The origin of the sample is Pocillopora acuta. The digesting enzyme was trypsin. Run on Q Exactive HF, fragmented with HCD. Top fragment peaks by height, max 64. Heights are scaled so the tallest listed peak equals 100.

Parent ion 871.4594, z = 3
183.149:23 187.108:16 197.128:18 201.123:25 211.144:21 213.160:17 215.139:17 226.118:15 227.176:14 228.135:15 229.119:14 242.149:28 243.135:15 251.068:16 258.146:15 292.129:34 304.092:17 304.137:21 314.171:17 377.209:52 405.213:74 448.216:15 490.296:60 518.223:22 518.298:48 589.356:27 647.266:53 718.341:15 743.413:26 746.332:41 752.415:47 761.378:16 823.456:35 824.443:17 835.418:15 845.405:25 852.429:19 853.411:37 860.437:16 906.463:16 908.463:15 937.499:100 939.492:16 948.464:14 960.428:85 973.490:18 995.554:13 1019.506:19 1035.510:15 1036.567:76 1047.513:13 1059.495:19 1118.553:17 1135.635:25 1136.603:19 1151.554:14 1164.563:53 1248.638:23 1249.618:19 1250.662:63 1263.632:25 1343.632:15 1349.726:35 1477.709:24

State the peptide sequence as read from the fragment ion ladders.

The precursor sits at m/z 871.4594 with charge 3+, so the neutral mass is 2611.356 Da.

y series read C-terminus first; origin at water plus a proton (19.018):
y ion 377.209: +358.191 = an unresolved gap
y ion 490.296: +113.087 = L/I
y ion 589.356: +99.060 = V
y ion 752.415: +163.059 = Y
y ion 823.456: +71.041 = A
y ion 937.499: +114.043 = N
y ion 1036.567: +99.068 = V
y ion 1135.635: +99.068 = V
y ion 1250.662: +115.027 = D
y ion 1349.726: +99.064 = V
Taking the last y ion from MH+ leaves 1262.64 = an unresolved gap

Reading from the N-terminal end, the b series starts at a proton (1.007):
b ion 242.149: +241.142 = a gap that could be L/I + Q
b ion 405.213: +163.064 = Y
b ion 518.298: +113.085 = L/I
b ion 743.413: +225.115 = a gap that could be P + Q
b ion 906.463: +163.050 = Y
b ion 1035.510: +129.047 = E
b ion 1164.563: +129.053 = E
b ion 1263.632: +99.069 = V
b ion 1477.709: +214.077 = a gap that could be D + V

Together the steps give <241.142>YL<225.115>YEEVVDVVNAYVL<358.191>, with each open stretch written as its mass. Each L may be isoleucine.

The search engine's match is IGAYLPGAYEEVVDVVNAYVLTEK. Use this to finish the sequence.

IGA accounts for the 241.142 gap (calc. 241.143).
PGA accounts for the 225.115 gap (calc. 225.111).
TEK accounts for the 358.191 gap (calc. 358.185).
Its calculated mass is 2611.342 Da, and the precursor gives 2611.356.

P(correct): 90%
Marked peaks: 377.209 -> y3+ | 490.296 -> y4+ | 589.356 -> y5+ | 752.415 -> y6+ | 823.456 -> y7+ | 937.499 -> y8+ | 1036.567 -> y9+ | 1135.635 -> y10+ | 1250.662 -> y11+ | 1349.726 -> y12+ | 242.149 -> b3+ | 405.213 -> b4+ | 518.298 -> b5+ | 743.413 -> b8+ | 906.463 -> b9+ | 1035.510 -> b10+ | 1164.563 -> b11+ | 1263.632 -> b12+ | 1477.709 -> b14+ | 258.146 -> y2-H2O+ | 183.149 -> internal-LP-CO | 197.128 -> internal-LT-H2O | 201.123 -> internal-EV-CO | 211.144 -> internal-LP | 213.160 -> internal-VL | 215.139 -> internal-LT | 226.118 -> internal-PGA | 229.119 -> internal-EV | 292.129 -> internal-GAY | 314.171 -> internal-VVD | 448.216 -> internal-VNAY | 518.223 -> internal-PGAYE | 647.266 -> internal-PGAYEE